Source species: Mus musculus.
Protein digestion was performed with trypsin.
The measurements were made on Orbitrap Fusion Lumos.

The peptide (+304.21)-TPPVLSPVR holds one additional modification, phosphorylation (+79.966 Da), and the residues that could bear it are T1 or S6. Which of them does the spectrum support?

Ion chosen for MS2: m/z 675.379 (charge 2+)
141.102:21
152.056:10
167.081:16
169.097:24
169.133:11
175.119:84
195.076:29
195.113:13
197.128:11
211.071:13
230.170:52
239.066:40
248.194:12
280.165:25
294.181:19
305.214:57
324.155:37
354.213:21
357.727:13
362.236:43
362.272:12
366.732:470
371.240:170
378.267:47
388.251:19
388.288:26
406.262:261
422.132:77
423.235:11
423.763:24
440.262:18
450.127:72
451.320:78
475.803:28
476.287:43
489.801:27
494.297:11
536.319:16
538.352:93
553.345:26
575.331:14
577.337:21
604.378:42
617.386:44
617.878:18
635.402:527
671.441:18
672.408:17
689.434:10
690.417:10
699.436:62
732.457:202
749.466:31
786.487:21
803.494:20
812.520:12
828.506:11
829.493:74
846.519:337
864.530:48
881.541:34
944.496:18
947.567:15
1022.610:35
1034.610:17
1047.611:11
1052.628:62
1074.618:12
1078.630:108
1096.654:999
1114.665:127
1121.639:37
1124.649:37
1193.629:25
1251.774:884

S6 bears the modification, and the peptide is (+304.21)-TPPVLS(+79.97)PVR. S6 fits b1 at 406.262, b4 at 699.436 and y8 at 944.496; the alternative, T1, fails to.

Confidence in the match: 99%
Annotation: y1 = 175.12, cleaved tag = 305.21, y3-NH3 = 354.21, y3 = 371.24, a1 = 378.27, b1 = 406.26, y8-H3PO4++ = 423.76, y4-H3PO4 = 440.26, y5-H3PO4 = 553.35, a4 = 671.44, b4 = 699.44, y7-H3PO4 = 749.47, b5 = 812.52, y8-H3PO4 = 846.52, b6-H3PO4 = 881.54, y8 = 944.50